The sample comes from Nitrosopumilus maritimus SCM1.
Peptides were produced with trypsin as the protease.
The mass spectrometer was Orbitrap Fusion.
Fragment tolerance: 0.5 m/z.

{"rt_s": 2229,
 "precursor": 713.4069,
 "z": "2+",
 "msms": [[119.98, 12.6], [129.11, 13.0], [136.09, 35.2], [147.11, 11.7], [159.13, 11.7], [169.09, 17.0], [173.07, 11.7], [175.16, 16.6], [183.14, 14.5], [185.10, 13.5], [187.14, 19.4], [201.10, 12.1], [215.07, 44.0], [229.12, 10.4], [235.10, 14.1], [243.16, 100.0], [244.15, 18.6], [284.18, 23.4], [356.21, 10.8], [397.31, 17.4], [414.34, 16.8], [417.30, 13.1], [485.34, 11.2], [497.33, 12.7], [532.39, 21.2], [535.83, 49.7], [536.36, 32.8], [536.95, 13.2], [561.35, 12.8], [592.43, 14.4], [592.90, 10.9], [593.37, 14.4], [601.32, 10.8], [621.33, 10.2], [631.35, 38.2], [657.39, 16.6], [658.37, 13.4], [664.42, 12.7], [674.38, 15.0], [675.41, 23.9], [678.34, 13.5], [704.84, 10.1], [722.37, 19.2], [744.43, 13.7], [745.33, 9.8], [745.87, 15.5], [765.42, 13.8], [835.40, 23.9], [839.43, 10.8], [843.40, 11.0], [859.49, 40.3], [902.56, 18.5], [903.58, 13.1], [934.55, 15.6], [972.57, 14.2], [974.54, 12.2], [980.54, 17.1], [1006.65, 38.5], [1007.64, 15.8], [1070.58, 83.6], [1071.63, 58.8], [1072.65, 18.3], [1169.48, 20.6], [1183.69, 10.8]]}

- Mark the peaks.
  y1 (147.11); y4 (414.34); y5 (561.35); y6 (674.38); y8 (902.56); y10 (1070.58); y10(2+) (535.83); y11 (1183.69); y11(2+) (592.43); b2 (243.16); b3 (356.21); y1-H2O (129.11); y2-NH3 (187.14); y4-NH3 (397.31); b6-H2O (621.33); a2 (215.07); y8 iso1 (903.58); y10 iso1 (1071.63)

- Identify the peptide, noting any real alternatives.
  IEIPADIIM[Oxidation]PIGK
Probability: 0.99

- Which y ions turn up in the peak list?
  y1, y4, y5, y6, y8, y10 and y11.

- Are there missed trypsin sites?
  None.

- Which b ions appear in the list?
  b2 and b3.

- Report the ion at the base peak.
  That's b2 at m/z 243.16, in other words the first 2 residues (IE), charge 1+.